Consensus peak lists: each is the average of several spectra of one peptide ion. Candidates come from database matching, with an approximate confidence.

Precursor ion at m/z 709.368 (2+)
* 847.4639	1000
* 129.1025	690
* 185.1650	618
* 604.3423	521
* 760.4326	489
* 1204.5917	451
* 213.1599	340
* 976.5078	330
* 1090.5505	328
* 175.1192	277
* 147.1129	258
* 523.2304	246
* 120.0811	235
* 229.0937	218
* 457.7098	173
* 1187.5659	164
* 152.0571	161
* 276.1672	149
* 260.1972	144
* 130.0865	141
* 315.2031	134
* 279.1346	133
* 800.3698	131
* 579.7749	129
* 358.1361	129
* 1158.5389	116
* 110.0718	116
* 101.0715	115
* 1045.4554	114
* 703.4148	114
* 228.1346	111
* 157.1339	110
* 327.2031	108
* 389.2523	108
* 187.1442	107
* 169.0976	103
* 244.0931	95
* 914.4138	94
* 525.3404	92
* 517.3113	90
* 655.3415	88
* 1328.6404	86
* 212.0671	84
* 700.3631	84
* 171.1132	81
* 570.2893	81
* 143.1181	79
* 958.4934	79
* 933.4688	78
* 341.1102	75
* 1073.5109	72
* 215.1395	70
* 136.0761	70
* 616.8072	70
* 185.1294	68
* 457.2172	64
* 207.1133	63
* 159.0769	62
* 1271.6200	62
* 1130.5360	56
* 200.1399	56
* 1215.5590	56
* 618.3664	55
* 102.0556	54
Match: VLN(deam)NESGVSQLTR
Confidence in the match: highly likely, 90%
Lower-ranked matches: VLNN(deam)ESGVSQLTR (less likely, 10%)
Theoretical neutral mass: 1416.7209 Da
Backbone bonds with an ion: 11 of 12
From protein: HTH-type transcriptional regulator TreR (treR, P36673)
Taxon: Escherichia coli
Matched peaks under the best match: 101.0715: imm(Q); 102.0556: imm(E); 175.1192: y1; 185.1650: a2; 187.1442: int. LT-CO; 213.1599: b2; 215.1395: int. LT; 244.0931: int. NE; 276.1672: y2; 389.2523: y3; 517.3113: y4; 604.3423: y5; 700.3631: parent-H2O^2; 703.4148: y6; 760.4326: y7; 847.4639: y8; 958.4934: y9-H2O; 976.5078: y9; 1090.5505: y10; 1187.5659: y11-H2O

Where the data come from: The sample originates from Escherichia coli. Fragmented by HCD.